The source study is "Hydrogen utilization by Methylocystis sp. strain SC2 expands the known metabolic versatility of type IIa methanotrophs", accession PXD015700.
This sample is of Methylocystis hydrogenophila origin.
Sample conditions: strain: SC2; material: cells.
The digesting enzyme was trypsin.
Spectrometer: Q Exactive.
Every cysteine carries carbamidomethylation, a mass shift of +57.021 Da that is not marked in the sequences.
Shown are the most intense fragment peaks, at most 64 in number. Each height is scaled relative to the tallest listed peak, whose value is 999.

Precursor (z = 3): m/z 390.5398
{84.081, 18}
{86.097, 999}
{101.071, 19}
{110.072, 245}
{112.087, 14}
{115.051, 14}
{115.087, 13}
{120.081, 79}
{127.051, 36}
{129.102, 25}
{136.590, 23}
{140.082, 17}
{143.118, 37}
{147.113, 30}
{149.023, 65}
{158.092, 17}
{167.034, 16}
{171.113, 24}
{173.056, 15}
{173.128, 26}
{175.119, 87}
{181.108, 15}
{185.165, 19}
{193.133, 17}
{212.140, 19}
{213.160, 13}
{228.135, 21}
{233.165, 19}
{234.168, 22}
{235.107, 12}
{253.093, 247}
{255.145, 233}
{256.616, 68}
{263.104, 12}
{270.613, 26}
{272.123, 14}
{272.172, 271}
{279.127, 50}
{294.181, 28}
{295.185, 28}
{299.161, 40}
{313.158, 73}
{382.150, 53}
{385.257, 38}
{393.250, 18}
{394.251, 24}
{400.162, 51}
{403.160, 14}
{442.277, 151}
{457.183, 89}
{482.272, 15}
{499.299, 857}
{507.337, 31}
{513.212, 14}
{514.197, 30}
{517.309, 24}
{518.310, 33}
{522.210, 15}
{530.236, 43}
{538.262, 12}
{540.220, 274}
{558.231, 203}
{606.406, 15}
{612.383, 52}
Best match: HDFGTIGGLPR (confidence 0.99)
Mods: none
Error: -1.1 ppm
Share of listed intensity explained: 83%
Bond coverage: 9 of 10
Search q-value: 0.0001
Protein match: Hydroxylamine reductase (hcp, A0ABX6ELZ8)
Position in protein: 443-453
Peak identities: immonium L/I (86.097), y5 (499.299), b5-H2O (540.220), y2 (272.172), b2 (253.093), immonium H (110.072), y2-NH3 (255.145), b5 (558.231), y4 (442.277), b4 (457.183), y1 (175.119), immonium F (120.081), b3-H2O (382.150), y6 (612.383), b3 (400.162), a5 (530.236), y3 (385.257), int IG-CO (143.118), b2(2+) (127.051), b5-H2O(2+) (270.613), int IG (171.113), y2(2+) (136.590), int IGG (228.135), y3(2+) (193.133), y1-NH3 (158.092), y5-NH3 (482.272), int GG (115.051), immonium R-NH3 (112.087), int DF (263.104), int DF-CO (235.107)